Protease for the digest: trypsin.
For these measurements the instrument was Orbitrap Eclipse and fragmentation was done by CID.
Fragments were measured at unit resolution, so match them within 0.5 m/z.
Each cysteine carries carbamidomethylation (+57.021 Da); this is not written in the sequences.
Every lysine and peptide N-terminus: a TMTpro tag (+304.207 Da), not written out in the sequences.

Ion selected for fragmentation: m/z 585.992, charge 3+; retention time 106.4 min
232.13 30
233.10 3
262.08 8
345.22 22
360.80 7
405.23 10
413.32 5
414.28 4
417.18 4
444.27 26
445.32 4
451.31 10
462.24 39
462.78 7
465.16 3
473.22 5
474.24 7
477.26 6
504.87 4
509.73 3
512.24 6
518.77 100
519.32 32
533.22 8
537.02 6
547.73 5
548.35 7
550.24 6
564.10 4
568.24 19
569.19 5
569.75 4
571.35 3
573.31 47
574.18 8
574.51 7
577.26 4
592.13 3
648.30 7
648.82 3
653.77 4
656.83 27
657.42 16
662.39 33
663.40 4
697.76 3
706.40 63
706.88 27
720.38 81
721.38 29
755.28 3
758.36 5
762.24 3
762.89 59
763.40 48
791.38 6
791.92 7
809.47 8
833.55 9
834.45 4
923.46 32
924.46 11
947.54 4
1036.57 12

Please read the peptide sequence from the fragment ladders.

Precursor m/z = 585.992, charge = 3+, neutral mass = 1754.954 Da.

In the y series, reading runs from the C-terminus and begins at water plus a proton (19.018):
y2 232.13: +213.11 = a mass that would fit G + R, or N + V
y3 345.22: +113.09 = L/I
y4 444.27: +99.05 = V
y5 573.31: +129.04 = E
y6 720.38: +147.07 = F
y7 833.55: +113.17 = L/I
y8 947.54: +113.99 = N
What is left from the last y ion to MH+: 808.42 = an open gap

The b ions, taken from the N-terminus, build up from a proton (1.007):
b2 533.22: +532.21 = a mass that would fit D + L/I, or E + V, or M + P, or N + N, after taking off the terminal +304.21
b3 662.39: +129.17 = E
b4 809.47: +147.08 = F
b5 923.46: +113.99 = N
b6 1036.57: +113.11 = L/I

These steps get as far as [532.21 Da]EFNLFEVL[213.11 Da], leaving the gaps open. Read L as L or I.

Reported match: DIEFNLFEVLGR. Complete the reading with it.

The gap of 532.21 is (+304.21)-DI, calculated 532.318.
The gap of 213.11 is GR, calculated 213.123.
Calculated mass 1754.953 Da; observed 1754.954 Da.

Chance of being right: 99%
Ions assigned: 232.13 y2+ | 345.22 y3+ | 360.80 y6++ | 405.23 b4++ | 417.18 y7++ | 444.27 y4+ | 445.32 y4+ M+1 | 462.24 b5++ | 474.24 y8++ | 518.77 b6++ | 533.22 b2+ | 547.73 y9++ | 573.31 y5+ | 574.18 y5+ M+1 | 656.83 b8++ | 662.39 b3+ | 663.40 b3+ M+1 | 706.40 b9++ | 720.38 y6+ | 721.38 y6+ M+1 | 762.89 b10++ | 809.47 b4+ | 833.55 y7+ | 834.45 y7+ M+1 | 923.46 b5+ | 924.46 b5+ M+1 | 947.54 y8+ | 1036.57 b6+